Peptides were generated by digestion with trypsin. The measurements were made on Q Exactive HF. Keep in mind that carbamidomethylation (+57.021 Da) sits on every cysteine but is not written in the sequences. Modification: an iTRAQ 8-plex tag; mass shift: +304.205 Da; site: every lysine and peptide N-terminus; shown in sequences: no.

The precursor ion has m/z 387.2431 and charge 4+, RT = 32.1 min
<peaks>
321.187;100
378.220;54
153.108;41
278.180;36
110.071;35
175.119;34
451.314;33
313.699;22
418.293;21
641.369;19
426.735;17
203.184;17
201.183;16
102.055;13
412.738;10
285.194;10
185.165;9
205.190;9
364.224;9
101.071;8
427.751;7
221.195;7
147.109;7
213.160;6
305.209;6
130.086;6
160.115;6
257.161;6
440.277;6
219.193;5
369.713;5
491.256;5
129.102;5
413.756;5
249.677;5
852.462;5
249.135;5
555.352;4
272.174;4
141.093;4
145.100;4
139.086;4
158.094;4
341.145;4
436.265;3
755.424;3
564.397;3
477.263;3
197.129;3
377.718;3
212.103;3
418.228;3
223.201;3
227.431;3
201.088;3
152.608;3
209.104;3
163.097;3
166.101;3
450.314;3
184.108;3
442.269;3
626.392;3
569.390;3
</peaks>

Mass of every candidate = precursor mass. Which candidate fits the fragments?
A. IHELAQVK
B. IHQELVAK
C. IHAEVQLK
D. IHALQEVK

Choice C, IHAEVQLK. b and y ions with a match: 4 for A, 4 for B, 10 for C and 6 for D.

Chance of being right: 99%
Fragment matches: 451.314: y1; 564.397: y2; 418.293: b1; 555.352: b2; 278.180: b2++; 626.392: b3; 313.699: b3++; 755.424: b4; 378.220: b4++; 427.751: b5++; 101.071: immonium Q; 102.055: immonium E; 110.071: immonium H; 305.209: whole tag